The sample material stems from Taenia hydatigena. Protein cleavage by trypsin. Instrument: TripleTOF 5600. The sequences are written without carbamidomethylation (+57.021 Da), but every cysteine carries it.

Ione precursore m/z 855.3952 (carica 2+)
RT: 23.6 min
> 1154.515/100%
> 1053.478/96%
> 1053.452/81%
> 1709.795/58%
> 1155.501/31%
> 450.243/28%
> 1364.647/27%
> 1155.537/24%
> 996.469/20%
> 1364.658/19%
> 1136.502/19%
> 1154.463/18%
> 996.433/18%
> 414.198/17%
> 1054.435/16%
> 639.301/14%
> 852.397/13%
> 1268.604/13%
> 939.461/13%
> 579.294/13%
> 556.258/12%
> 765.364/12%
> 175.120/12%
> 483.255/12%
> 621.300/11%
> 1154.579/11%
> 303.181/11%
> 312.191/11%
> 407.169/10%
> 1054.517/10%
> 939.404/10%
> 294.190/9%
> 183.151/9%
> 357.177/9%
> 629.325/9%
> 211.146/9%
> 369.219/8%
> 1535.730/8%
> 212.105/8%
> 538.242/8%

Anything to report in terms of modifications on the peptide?
No, none to report.

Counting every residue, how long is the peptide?
Peptide length = 17 residues.

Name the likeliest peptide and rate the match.
SSGGGPLTGGSSWEFQR
Match confidence: 99%

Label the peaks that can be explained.
175.120 (y1) | 303.181 (y2) | 450.243 (y3) | 579.294 (y4) | 765.364 (y5) | 852.397 (y6) | 996.469 (y8) | 1053.478 (y9) | 1154.515 (y10) | 1364.658 (y12) | 1535.730 (y15) | 1136.502 (y10-H2O) | 639.301 (b8-H2O) | 1709.795 (p) | 183.151 (int(PL-CO)) | 211.146 (int(PL)) | 212.105 (int(GGP)) | 312.191 (int(PLT))

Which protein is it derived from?
Major egg antigen (TcWFU_009248, A0ABR4QI09, Taenia crassiceps), residues 105 to 121; number of other genes with the same peptide: 1.

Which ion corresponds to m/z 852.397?
Identity of m/z 852.397: y6 - the last 6 residues (SWEFQR), charge 1+.